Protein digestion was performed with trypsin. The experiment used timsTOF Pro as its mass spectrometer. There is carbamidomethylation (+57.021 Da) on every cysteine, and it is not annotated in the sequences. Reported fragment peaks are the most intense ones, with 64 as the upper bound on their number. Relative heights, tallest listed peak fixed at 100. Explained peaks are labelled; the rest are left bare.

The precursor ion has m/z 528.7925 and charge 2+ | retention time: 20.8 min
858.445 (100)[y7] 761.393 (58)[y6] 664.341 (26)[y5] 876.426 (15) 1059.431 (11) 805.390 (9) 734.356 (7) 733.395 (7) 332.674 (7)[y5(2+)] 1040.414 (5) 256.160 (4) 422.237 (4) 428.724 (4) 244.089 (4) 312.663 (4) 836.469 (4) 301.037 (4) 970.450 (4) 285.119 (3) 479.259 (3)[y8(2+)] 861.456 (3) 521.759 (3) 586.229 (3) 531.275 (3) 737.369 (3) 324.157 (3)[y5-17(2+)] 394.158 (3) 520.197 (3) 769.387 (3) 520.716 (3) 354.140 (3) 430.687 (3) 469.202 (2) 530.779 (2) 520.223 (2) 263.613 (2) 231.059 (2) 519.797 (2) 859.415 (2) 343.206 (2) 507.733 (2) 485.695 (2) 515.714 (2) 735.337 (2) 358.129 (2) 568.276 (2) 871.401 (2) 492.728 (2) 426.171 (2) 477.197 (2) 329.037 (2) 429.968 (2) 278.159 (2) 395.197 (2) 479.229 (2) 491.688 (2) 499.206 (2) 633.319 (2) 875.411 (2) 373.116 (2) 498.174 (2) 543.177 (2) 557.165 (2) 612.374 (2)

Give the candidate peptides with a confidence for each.
- VVPPPYQTR | 90%